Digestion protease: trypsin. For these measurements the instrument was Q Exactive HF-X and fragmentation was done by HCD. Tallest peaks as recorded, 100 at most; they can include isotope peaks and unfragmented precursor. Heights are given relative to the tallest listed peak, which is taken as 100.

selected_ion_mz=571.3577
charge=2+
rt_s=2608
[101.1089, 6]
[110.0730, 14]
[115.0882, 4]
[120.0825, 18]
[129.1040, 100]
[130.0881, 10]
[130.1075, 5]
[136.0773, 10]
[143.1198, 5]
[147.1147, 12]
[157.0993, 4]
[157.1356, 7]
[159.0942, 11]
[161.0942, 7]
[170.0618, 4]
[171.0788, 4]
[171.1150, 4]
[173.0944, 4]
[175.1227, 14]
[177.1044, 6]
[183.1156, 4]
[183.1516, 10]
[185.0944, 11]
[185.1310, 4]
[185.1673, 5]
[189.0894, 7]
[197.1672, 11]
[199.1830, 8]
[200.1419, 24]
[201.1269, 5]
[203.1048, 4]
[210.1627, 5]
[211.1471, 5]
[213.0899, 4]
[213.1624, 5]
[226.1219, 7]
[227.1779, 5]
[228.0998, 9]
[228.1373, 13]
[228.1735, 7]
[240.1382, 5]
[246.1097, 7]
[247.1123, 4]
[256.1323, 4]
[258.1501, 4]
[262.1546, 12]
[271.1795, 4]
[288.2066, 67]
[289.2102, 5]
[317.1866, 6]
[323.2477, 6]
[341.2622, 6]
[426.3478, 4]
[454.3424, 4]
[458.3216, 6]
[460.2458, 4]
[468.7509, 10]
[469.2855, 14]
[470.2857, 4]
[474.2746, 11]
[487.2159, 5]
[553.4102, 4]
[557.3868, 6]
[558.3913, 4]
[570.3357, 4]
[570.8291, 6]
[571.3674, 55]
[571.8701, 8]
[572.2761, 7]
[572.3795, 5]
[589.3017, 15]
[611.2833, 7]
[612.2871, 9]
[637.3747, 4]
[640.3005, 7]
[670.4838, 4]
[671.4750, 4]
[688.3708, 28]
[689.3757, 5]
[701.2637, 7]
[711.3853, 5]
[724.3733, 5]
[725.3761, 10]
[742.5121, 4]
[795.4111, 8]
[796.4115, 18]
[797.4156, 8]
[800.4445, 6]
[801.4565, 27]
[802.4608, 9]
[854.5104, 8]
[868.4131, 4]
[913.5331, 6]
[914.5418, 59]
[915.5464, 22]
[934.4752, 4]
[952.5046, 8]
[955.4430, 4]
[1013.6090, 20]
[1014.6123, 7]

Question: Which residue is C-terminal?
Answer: The residue is arginine (R).

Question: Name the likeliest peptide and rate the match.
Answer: KVLLVDADLR
Estimated confidence: 99%

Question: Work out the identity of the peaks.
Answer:
- 288.2066: y2
- 914.5418: y8
- 688.3708: y6
- 801.4565: y7
- 915.5464: y8 13C
- 1013.6090: y9
- 589.3017: y5
- 175.1227: y1
- 474.2746: y4
- 802.4608: y7 13C
- 854.5104: b8
- 1014.6123: y9 13C
- 228.1735: b2
- 341.2622: b3
- 101.1089: a1
- 323.2477: b3-H2O
- 289.2102: y2 13C
- 211.1471: b2-NH3
- 689.3757: y6 13C
- 210.1627: b2-H2O
- 454.3424: b4
- 553.4102: b5
- 426.3478: a4
- 271.1795: y2-NH3
Likely also present: TSGVAISFDSR, charge 2, m/z 570.30; its peaks: b2 189.0894, b3 246.1097, y2 262.1546, y5 611.2833, y6 724.3733, y7 795.4111